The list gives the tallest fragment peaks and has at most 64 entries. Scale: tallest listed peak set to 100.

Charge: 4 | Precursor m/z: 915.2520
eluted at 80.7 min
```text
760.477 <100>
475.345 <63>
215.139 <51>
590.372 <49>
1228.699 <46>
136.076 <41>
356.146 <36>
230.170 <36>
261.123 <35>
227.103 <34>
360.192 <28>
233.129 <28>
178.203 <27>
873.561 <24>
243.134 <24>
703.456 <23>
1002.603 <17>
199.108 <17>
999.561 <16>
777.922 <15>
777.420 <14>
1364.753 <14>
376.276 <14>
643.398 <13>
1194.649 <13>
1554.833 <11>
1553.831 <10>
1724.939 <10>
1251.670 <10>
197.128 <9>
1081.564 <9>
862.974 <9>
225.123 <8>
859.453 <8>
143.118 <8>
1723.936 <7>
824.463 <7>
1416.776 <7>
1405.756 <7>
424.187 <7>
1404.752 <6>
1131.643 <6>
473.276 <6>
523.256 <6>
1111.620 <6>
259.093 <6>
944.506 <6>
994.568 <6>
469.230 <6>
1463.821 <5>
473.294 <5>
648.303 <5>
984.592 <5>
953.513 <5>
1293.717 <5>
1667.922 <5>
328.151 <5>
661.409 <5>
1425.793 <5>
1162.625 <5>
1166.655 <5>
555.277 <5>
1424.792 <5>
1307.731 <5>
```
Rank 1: EIYPYVIQELRPTLNELGISTPEELGLDK(tmt)V
Estimated probability: 90%
Modifications: a TMT 6/10/11-plex tag on K29
Formula: C164[13C]4H270N37[15N]O52
Monoisotopic mass: 3656.9756 Da
Precursor mass error: +0.9 ppm
Neutral mass: 3656.979 Da
Residues whose order the peaks leave open: E1-I2, Y3-R11, P12-I19, S20-T21, K29-V30
Annotation: Imm-Y (136.076), internal-PT (199.108), a2 (215.139), b2-H2O (225.123), internal-PE (227.103), tag ion (230.170), internal-YP-CO (233.129), b2 (243.134), internal-EE (259.093), internal-YP (261.123), internal-TPE (328.151), internal-PEE (356.146), internal-PYV (360.192), internal-YPY (424.187), internal-PEEL (469.230), internal-PYVI (473.276), internal-DK(tmt) (473.294), y2 (475.345), internal-YPYV (523.256), internal-PTLNE (555.277), y3 (590.372), internal-GLDK(tmt) (643.398), b5-H2O (648.303), y4 (703.456), y5 (760.477), y6 (873.561), y7-H2O (984.592), y7 (1002.603), y8 (1131.643), y9 (1228.699), b11 (1404.752), b11 13C (1405.756), y11 (1416.776)

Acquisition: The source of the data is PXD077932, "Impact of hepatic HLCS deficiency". The specimen is from Mus musculus. Experimental condition: run type: fraction series; material: liver; genotype: Hlcs floxed; time: 24 h fasted; tmt mix: eGFP-injected control and iCre-injected Hlcs liver knockout; fraction: 5. Protease: trypsin. Instrument used: Orbitrap Fusion Lumos. Fragmentation used: HCD.